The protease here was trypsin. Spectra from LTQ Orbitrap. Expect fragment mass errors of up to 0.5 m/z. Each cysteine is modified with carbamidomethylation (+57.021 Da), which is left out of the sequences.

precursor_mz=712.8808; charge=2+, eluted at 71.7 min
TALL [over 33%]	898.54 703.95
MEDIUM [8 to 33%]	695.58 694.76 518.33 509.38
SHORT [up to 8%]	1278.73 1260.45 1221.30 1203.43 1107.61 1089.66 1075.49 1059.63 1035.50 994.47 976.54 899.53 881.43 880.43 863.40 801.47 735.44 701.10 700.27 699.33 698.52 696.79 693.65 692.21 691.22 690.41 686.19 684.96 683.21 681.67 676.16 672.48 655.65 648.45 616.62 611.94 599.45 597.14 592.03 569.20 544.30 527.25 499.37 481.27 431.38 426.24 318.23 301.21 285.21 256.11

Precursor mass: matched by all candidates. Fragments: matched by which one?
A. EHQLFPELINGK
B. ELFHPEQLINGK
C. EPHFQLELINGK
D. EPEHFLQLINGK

B; ELFHPEQLINGK.

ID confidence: 99%
Fragment annotation: y3 318.23, a4 499.37, b4-H2O or y9-H2O^2 509.38, y9^2 518.33, b4 527.25, y10^2 592.03, y11^2 648.45, y6 672.48, precursor-H2O^2 703.95, y7 801.47, b7 881.43, y8 898.54, y8 isotope 899.53, b8 994.47, y9 1035.50, b9-H2O 1089.66, b9 1107.61